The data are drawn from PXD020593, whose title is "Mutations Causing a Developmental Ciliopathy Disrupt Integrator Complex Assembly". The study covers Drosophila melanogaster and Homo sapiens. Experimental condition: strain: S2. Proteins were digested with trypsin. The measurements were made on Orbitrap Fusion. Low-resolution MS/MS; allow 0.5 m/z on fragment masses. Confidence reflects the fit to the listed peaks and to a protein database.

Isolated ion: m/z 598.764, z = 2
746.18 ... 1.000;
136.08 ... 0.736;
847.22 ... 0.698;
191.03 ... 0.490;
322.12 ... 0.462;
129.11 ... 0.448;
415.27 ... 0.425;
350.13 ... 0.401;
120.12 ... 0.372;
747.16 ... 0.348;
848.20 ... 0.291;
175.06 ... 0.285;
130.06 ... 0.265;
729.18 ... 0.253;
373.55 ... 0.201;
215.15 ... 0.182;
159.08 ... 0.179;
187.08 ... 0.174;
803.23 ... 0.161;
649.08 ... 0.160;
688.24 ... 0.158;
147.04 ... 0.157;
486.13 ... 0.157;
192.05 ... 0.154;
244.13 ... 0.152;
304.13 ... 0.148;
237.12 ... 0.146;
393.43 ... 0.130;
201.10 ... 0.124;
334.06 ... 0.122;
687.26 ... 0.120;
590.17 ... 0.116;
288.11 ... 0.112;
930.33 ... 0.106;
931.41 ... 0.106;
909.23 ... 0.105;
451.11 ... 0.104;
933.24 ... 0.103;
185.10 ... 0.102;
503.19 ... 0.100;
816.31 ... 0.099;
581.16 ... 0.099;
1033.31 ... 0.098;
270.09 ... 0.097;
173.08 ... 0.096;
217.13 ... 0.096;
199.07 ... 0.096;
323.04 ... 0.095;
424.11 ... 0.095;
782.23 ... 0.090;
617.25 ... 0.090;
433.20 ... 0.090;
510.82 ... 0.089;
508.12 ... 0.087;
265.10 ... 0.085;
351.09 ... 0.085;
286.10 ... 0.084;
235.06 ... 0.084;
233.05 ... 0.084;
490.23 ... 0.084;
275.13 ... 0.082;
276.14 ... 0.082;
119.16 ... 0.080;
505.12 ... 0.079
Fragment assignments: y1 +R (175.06) | y2 +E (304.13) | y5 +SEE (649.08) | y6 +P (746.18) | y6^2+ (373.55) | y7 +T (847.22) | y7^2+ (424.11) | y8 +W (1033.31) | b2 +YW (350.13) | b3 +T (451.11) | y2-18 (286.10) | y6-17 (729.18) | b5-18 (617.25) | a2 (322.12) | y3 or b3-18 (433.20) | immonium W (159.08) | b2 13C (351.09) | y6 13C (747.16) | y7 13C (848.20)
Candidate: YWTPSEEER, probability 0.99
Modified residues: none; Share of listed intensity explained: 42%; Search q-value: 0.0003; Precursor neutral mass: 1195.513 Da; Residues whose order the peaks leave open: S5-E7